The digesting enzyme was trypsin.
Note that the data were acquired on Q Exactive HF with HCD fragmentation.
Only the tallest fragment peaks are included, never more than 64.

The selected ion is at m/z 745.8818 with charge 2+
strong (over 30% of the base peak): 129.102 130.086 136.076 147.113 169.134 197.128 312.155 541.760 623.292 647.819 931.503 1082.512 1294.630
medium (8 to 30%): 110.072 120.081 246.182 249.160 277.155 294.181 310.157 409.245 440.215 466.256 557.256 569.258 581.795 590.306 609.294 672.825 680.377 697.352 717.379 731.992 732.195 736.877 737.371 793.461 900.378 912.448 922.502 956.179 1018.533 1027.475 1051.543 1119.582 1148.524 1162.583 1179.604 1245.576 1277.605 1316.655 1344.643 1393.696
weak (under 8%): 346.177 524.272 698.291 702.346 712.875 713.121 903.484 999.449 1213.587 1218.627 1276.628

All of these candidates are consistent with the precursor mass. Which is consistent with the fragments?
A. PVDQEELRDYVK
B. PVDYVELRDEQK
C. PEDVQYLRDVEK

Answer: A
b and y ions matched in the spectrum: 24 for A, 11 for B and 7 for C.

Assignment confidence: 99%
Peak annotations: 129.102 [y1-18]; 130.086 [y1-17]; 136.076 [imm(Y)]; 147.113 [y1]; 169.134 [a2]; 197.128 [b2]; 246.182 [y2]; 312.155 [b3]; 409.245 [y3]; 440.215 [b4]; 524.272 [y4]; 541.760 [b9^2]; 569.258 [b5]; 581.795 [y9-17^2]; 590.306 [y9^2]; 623.292 [b10^2]; 647.819 [y10^2]; 672.825 [b11^2]; 680.377 [y5]; 697.352 [y11^2]; 736.877 [parent-18^2]; 737.371 [parent-17^2]; 793.461 [y6]; 922.502 [y7]; 1051.543 [y8]; 1082.512 [b9]; 1162.583 [y9-17]; 1179.604 [y9]; 1245.576 [b10]; 1276.628 [y10-18]; 1277.605 [y10-17]; 1294.630 [y10]; 1316.655 [a11]; 1344.643 [b11]; 1393.696 [y11]